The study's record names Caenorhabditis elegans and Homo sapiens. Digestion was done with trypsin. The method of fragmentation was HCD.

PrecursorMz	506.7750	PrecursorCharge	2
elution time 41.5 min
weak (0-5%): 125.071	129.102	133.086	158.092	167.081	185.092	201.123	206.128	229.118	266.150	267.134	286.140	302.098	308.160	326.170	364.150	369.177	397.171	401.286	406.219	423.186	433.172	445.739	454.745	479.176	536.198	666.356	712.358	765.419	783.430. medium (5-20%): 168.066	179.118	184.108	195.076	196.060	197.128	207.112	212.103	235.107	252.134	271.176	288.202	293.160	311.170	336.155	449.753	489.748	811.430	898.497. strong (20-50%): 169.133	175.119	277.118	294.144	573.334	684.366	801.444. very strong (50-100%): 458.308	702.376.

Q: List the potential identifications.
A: NPVEDGILR
Certainty: 99%

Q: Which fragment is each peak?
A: 702.376 [y6] | 458.308 [y4] | 573.334 [y5] | 801.444 [y7] | 684.366 [y6-H2O] | 169.133 [internal PV-CO] | 294.144 [b3-NH3] | 175.119 [y1] | 288.202 [y2] | 311.170 [b3] | 195.076 [b2-NH3] | 197.128 [internal PV] | 212.103 [b2] | 184.108 [a2] | 449.753 [y8^2] | 293.160 [b3-H2O] | 271.176 [y2-NH3] | 898.497 [y8] | 308.160 [internal PVE-H2O] | 401.286 [y3] | 229.118 [internal VE] | 201.123 [internal VE-CO] | 783.430 [y7-H2O] | 158.092 [y1-NH3] | 286.140 [internal DGI] | 326.170 [internal PVE] | 423.186 [b4-NH3] | 302.098 [internal EDG]